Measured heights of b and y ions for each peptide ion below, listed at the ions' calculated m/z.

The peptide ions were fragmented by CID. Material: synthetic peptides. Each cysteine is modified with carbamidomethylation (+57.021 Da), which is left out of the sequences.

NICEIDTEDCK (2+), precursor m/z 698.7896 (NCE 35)
228.13 = 9 (b2)
307.14 = 9 (y2)
388.16 = 10 (b3)
422.17 = 10 (y3)
517.21 = 11 (b4)
551.21 = 9 (y4)
585.23 = 41 (y9++)
630.29 = 21 (b5)
641.77 = 11 (y10++)
652.26 = 14 (y5)
745.32 = 9 (b6)
767.29 = 47 (y6)
846.37 = 6 (b7)
880.37 = 25 (y7)
975.41 = 9 (b8)
1009.41 = 29 (y8)
1090.44 = 8 (b9)
1169.44 = 100 (y9)
1250.47 = 4 (b10)

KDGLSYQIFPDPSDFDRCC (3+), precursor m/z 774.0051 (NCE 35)
396.70 = 1 (b7++)
414.23 = 2 (b4)
453.24 = 2 (b8++)
495.18 = 4 (y3)
501.27 = 1 (b5)
526.77 = 5 (b9++)
528.70 = 25 (y8++)
575.30 = 2 (b10++)
610.21 = 4 (y4)
632.81 = 6 (b11++)
634.74 = 100 (y10++)
664.33 = 4 (b6)
681.34 = 2 (b12++)
708.27 = 51 (y11++)
724.86 = 2 (b13++)
757.28 = 7 (y5)
764.81 = 2 (y12++)
792.39 = 8 (b7)
828.84 = 4 (y13++)
855.90 = 3 (b15++)
872.30 = 5 (y6)
905.47 = 32 (b8)
910.37 = 2 (y14++)
913.42 = 2 (b16++)
953.89 = 3 (y15++)
959.33 = 3 (y7)
991.47 = 5 (b17++)
1038.94 = 1 (y17++)
1052.54 = 50 (b9)
1056.39 = 17 (y8)
1071.48 = 8 (b18++)
1171.41 = 4 (y9)
1264.62 = 10 (b11)
1268.47 = 27 (y10)
1415.54 = 3 (y11)

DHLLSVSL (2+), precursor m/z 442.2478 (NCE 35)
132.10 = 16 (y1)
219.13 = 100 (y2)
253.09 = 1 (b2)
283.65 = 3 (b5++)
318.20 = 8 (y3)
366.18 = 3 (b3)
376.70 = 32 (b7++)
405.23 = 18 (y4)
479.26 = 28 (b4)
518.32 = 1 (y5)
566.29 = 13 (b5)
631.40 = 1 (y6)
665.36 = 88 (b6)
752.39 = 93 (b7)

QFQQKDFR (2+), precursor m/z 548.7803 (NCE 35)
175.12 = 2 (y1)
276.13 = 1 (b2)
322.19 = 100 (y2)
404.19 = 2 (b3)
437.21 = 5 (y3)
461.72 = 1 (b7++)
484.75 = 3 (y7++)
532.25 = 6 (b4)
565.31 = 2 (y4)
660.35 = 2 (b5)
693.37 = 3 (y5)
775.37 = 52 (b6)
821.43 = 3 (y6)
922.44 = 1 (b7)

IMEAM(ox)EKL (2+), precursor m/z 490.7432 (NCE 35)
245.13 = 24 (b2)
260.20 = 2 (y2)
374.17 = 7 (b3)
389.24 = 4 (y3)
425.20 = 24 (b7++)
434.20 = 9 (y7++)
445.21 = 2 (b4)
536.27 = 5 (y4)
592.25 = 3 (b5)
607.31 = 17 (y5)
721.29 = 7 (b6)
736.35 = 100 (y6)
849.38 = 12 (b7)
867.40 = 15 (y7)

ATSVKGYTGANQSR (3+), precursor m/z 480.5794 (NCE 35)
173.09 = 7 (b2)
252.63 = 4 (y4++)
262.15 = 6 (y2)
288.15 = 2 (y5++)
316.66 = 6 (y6++)
367.18 = 4 (y7++)
390.21 = 7 (y3)
404.71 = 3 (b8++)
433.22 = 3 (b9++)
468.74 = 100 (b10++)
487.29 = 1 (b5)
504.25 = 21 (y4)
525.76 = 3 (b11++)
541.27 = 2 (y10++)
575.29 = 4 (y5)
589.79 = 7 (b12++)
590.81 = 5 (y11++)
632.31 = 7 (y6)
633.31 = 3 (b13++)
634.32 = 70 (y12++)
684.85 = 2 (y13++)
707.37 = 2 (b7)
808.42 = 4 (b8)
865.44 = 3 (b9)
936.48 = 2 (b10)

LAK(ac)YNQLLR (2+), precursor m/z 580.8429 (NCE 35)
175.12 = 6 (y1)
185.13 = 3 (b2)
288.20 = 15 (y2)
355.23 = 56 (b3)
401.29 = 13 (y3)
488.78 = 100 (y7++)
518.30 = 9 (b4)
524.30 = 22 (y8++)
529.35 = 11 (y4)
632.34 = 4 (b5)
643.39 = 43 (y5)
760.40 = 5 (b6)
806.45 = 79 (y6)
873.48 = 7 (b7)
976.56 = 21 (y7)
986.57 = 10 (b8)
1047.59 = 3 (y8)

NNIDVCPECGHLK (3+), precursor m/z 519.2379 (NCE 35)
227.64 = 2 (y4++)
229.09 = 16 (b2)
260.20 = 2 (y2)
307.66 = 1 (y5++)
342.18 = 14 (b3)
420.71 = 11 (y7++)
454.28 = 2 (y4)
457.20 = 2 (b4)
500.72 = 26 (y8++)
550.25 = 15 (y9++)
556.27 = 2 (b5)
607.77 = 100 (y10++)
614.31 = 3 (y5)
648.76 = 1 (b11++)
664.31 = 72 (y11++)
705.30 = 1 (b12++)
716.30 = 1 (b6)
721.33 = 8 (y12++)
840.40 = 10 (y7)

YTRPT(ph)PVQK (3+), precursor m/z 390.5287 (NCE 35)
147.11 = 6 (y1)
211.11 = 4 (b3++)
236.15 = 9 (y4++)
259.64 = 3 (b4++)
265.12 = 10 (b2)
275.17 = 4 (y2)
326.66 = 10 (y5++)
350.15 = 11 (b5++)
374.24 = 24 (y3)
375.18 = 39 (y6++)
398.67 = 1 (b6++)
421.22 = 8 (b3)
448.21 = 7 (b7++)
453.23 = 67 (y7++)
471.29 = 31 (y4)
503.76 = 100 (y8++)
512.24 = 13 (b8++)
518.27 = 1 (b4)
652.31 = 3 (y5)
749.36 = 4 (y6)
895.41 = 1 (b7)

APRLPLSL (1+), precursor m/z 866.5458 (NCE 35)
325.20 = 31 (b3)
332.22 = 2 (y3)
429.27 = 20 (y4)
438.28 = 26 (b4)
542.35 = 12 (y5)
648.42 = 12 (b6)
698.46 = 100 (y6)
735.45 = 35 (b7)
795.51 = 8 (y7)

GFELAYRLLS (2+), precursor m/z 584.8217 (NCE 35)
205.10 = 1 (b2)
419.22 = 1 (b7++)
447.22 = 2 (b4)
475.76 = 10 (b8++)
482.78 = 5 (y8++)
488.32 = 3 (y4)
518.26 = 22 (b5)
532.30 = 55 (b9++)
556.31 = 100 (y9++)
651.38 = 4 (y5)
681.32 = 1 (b6)
722.42 = 3 (y6)
835.50 = 2 (y7)
837.43 = 3 (b7)
950.51 = 10 (b8)
964.55 = 4 (y8)
1063.59 = 2 (b9)

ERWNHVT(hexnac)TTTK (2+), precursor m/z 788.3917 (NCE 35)
248.16 = 6 (y2)
286.15 = 14 (b2)
349.21 = 17 (y3)
362.17 = 2 (b5++)
411.70 = 11 (b6++)
450.26 = 32 (y4)
472.23 = 3 (b3)
552.78 = 13 (y8++)
563.77 = 11 (b7++)
586.27 = 20 (b4)
614.29 = 83 (b8++)
664.82 = 53 (b9++)
715.34 = 26 (b10++)
723.33 = 91 (b5)
723.87 = 68 (y10++)
754.38 = 47 (y5)
822.40 = 100 (b6)
853.45 = 12 (y6)
990.51 = 7 (y7)
1104.55 = 8 (y8)
1126.53 = 9 (b7)
1227.58 = 20 (b8)
1290.63 = 12 (y9)
1328.62 = 1 (b9)

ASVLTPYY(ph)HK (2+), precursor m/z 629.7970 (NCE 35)
258.14 = 7 (b3)
284.17 = 1 (y2)
371.23 = 6 (b4)
394.16 = 5 (y5++)
444.69 = 7 (y6++)
472.28 = 10 (b5)
501.23 = 9 (y7++)
527.20 = 2 (y3)
550.76 = 14 (y8++)
594.28 = 4 (y9++)
690.26 = 3 (y4)
787.32 = 100 (y5)
888.37 = 55 (y6)
1001.45 = 12 (y7)
1112.48 = 2 (b9)

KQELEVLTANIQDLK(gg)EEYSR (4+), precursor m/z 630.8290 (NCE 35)
213.11 = 1 (y3++)
257.16 = 1 (b2)
262.15 = 4 (y2)
314.67 = 2 (b5++)
342.15 = 2 (y5++)
364.20 = 10 (b6++)
386.20 = 2 (b3)
420.74 = 30 (b7++)
425.21 = 14 (y3)
463.22 = 31 (y6++)
465.57 = 3 (y10+++)
471.27 = 36 (b8++)
499.29 = 11 (b4)
503.58 = 4 (y11+++)
506.79 = 9 (b9++)
519.76 = 22 (y7++)
527.26 = 10 (y12+++)
554.26 = 15 (y4)
560.94 = 49 (y13+++)
563.81 = 12 (b10++)
577.28 = 8 (y8++)
598.64 = 66 (y14+++)
613.34 = 24 (b15+++)
620.35 = 21 (b11++)
641.31 = 13 (y9++)
656.35 = 2 (b16+++)
674.68 = 2 (y16+++)
683.30 = 37 (y5)
684.38 = 18 (b12++)
697.85 = 19 (y10++)
699.37 = 3 (b17+++)
712.37 = 4 (y17+++)
727.40 = 64 (b6)
741.89 = 5 (b13++)
753.72 = 1 (b18+++)
754.87 = 60 (y11++)
755.39 = 70 (y18+++)
782.73 = 10 (b19+++)
790.39 = 57 (y12++)
798.44 = 13 (b14++)
840.48 = 100 (b7)
897.46 = 27 (y14++)
919.50 = 4 (b15++)
925.44 = 4 (y6)
941.53 = 4 (b8)
946.99 = 3 (y15++)
984.03 = 2 (b16++)
1012.57 = 2 (b9)
1126.61 = 1 (b10)